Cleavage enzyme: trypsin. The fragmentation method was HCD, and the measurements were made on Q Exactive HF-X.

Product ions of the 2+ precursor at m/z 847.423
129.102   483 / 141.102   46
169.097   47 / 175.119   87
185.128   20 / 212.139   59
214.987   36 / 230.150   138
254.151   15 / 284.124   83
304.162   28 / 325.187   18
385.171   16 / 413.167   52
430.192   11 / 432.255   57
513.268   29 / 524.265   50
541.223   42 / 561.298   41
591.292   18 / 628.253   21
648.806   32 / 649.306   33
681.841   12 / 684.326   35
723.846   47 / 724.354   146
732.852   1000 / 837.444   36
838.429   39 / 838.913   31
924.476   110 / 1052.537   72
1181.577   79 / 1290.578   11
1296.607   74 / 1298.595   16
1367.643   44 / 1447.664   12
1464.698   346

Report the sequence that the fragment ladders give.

The precursor at m/z 847.423 with charge 2+ has a neutral mass of 1692.831 Da.

y-ion series, C-terminus onward, starting at 19.018 (water plus a proton):
y1 175.119: +156.101 = R
y2 304.162: +129.043 = E
y3 432.255: +128.093 = K
y4 561.298: +129.043 = E
y6 837.444: +276.146 = a mass that would fit L/I + Y
y7 924.476: +87.032 = S
y8 1052.537: +128.061 = Q
y9 1181.577: +129.040 = E
y10 1296.607: +115.030 = D
y11 1367.643: +71.036 = A
y12 1464.698: +97.055 = P
What is left from the last y ion to MH+: 229.14 = a mass that would fit K + T

The b ions, taken from the N-terminus, build up from a proton (1.007):
b2 230.150: +229.143 = a mass that would fit K + T
b(n) 513.268: +283.118 = a mass that would fit P + W

Partial sequence: [229.143 Da]PADEQS[276.146 Da]EKER.

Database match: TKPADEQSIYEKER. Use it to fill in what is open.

Gap 229.143 -> TK (229.143)
Gap 276.146 -> IY (276.147)
The whole peptide comes to 1692.832 Da, against 1692.831 measured.

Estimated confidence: 0.99
Fragment assignments: 141.102 PA-CO internal | 169.097 PA internal | 175.119 y1 | 212.139 b2-H2O | 230.150 b2 | 284.124 PAD internal | 304.162 y2 | 413.167 PADE internal | 432.255 y3 | 513.268 b5 | 541.223 PADEQ internal | 561.298 y4 | 591.292 y9++ | 628.253 PADEQS internal | 648.806 y10++ | 649.306 y10++ 13C | 684.326 y11++ | 723.846 y12-H2O++ | 732.852 y12++ | 837.444 y6 | 838.913 parent-NH3++ | 924.476 y7 | 1052.537 y8 | 1181.577 y9 | 1296.607 y10 | 1367.643 y11 | 1447.664 y12-NH3 | 1464.698 y12